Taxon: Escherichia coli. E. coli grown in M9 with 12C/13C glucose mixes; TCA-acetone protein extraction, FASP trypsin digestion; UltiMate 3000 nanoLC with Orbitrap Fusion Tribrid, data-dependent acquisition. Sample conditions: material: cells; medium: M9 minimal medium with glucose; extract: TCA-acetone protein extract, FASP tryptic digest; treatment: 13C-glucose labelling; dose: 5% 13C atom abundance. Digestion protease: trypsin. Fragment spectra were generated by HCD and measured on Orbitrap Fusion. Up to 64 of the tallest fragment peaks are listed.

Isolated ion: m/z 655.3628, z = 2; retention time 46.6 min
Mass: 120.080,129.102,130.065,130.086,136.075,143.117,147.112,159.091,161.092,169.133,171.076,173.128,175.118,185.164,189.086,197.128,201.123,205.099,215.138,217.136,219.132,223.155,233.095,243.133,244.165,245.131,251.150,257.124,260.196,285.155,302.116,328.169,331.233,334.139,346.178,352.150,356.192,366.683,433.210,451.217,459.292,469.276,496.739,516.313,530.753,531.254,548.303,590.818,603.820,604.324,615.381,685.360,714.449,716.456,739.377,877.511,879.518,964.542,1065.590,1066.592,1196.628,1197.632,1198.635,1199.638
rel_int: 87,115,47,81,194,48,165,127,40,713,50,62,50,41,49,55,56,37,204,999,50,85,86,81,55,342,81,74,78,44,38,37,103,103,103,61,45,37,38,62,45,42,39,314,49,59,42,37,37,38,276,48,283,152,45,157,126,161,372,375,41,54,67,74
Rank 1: IMTSYVVGQALK
Confidence in the match: 0.99
Mods: none
Calculated mass: 1308.7112 Da
Intensity explained: 66%
Organism: Escherichia coli
Ions assigned:
217.14	a2+
1066.59	y10+ isotope
1065.59	y10+
245.13	b2+
516.31	y5+
714.45	y7+
615.38	y6+
136.08	Imm-Y
147.11	y1+
964.54	y9+
877.51	y8+
129.10	y1-H2O+
346.18	b3+
334.14	int TSY-H2O
331.23	y3+
233.10	int MT
130.09	y1-NH3+
260.20	y2+
1199.64	y11+ 3rd isotope
257.12	int GQA
1198.64	y11+ 2nd isotope
451.22	int TSYV
352.15	int TSY
1197.63	y11+ isotope
171.08	int TS-H2O
189.09	int TS
459.29	y4+
356.19	int VGQA
285.16	int VGQ
1196.63	y11+
161.09	int TS-CO
433.21	b4+
328.17	b3-H2O+
205.10	int MT-CO